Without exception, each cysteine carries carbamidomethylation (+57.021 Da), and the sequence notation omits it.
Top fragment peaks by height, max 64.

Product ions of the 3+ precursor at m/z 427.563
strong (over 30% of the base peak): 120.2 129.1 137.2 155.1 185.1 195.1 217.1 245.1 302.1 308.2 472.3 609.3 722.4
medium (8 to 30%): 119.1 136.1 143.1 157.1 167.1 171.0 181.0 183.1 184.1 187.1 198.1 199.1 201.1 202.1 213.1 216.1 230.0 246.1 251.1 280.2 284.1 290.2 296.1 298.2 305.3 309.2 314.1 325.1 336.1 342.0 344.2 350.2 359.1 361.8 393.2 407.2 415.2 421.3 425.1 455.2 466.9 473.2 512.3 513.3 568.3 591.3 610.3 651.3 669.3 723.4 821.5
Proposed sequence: TNDEVIHGIFK(+8)
Match probability: 99%
Mods: a heavy SILAC label on K11 | Chemical formula: C51[13C]6H89N13[15N]2O18 | Share of listed intensity explained: 44% | Cleavages seen: 8 of 10 | Protein: Transportin-3 (TNPO3, Q9Y5L0) | Species: Homo sapiens
Annotated peaks:
- 120.2: imm F
- 137.2: y1-H2O
- 155.1: y1
- 198.1: b2-H2O
- 199.1: b2-NH3
- 216.1: b2
- 280.2: b5++
- 302.1: y2
- 305.3: y5++
- 361.8: y6++
- 415.2: y3
- 455.2: y4-NH3
- 472.3: y4
- 473.2: y4 isotope
- 609.3: y5
- 610.3: y5 isotope
- 722.4: y6
- 723.4: y6 isotope
- 821.5: y7

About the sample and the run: Taxonomy: Homo sapiens. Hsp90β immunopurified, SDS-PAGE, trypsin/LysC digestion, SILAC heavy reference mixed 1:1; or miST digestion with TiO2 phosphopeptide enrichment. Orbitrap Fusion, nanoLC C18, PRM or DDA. Instrument for these spectra: Orbitrap Fusion. The fragment scans are low resolution (about ±0.5 m/z).